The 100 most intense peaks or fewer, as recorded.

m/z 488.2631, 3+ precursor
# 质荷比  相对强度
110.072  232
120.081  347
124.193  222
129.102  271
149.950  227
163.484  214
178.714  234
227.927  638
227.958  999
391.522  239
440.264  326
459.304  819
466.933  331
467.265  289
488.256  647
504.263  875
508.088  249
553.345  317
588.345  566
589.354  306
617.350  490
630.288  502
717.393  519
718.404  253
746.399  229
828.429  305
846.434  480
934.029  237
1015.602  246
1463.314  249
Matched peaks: 440.264 = b4-CH4SO; 459.304 = y4; 466.933 = parent-CH4SO^3; 467.265 = parent-CH4SO^3 isotope; 504.263 = b4; 553.345 = b5-CH4SO; 588.345 = y5; 589.354 = a5; 617.350 = b5; 717.393 = y6; 746.399 = b6; 828.429 = y7-H2O; 846.434 = y7
Peptide matches:
* RM[+15.9949]SLIEEEGVKR (0.90)
Monoisotopic mass: 1461.7610 Da
Explained intensity: 49%
Cleavages seen: 5 of 11
Measured neutral mass: 1461.767 Da
Order not fixed by the main ion series: R1-L4, G9-R12

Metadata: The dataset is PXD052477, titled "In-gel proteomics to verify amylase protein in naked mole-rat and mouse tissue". Organisms in this study: Mus musculus and Heterocephalus glaber. Sample details: extract: in-gel tryptic digest. Enzyme used for proteolysis: trypsin. Instrument used: Orbitrap Exploris 480. Fragmentation used: HCD.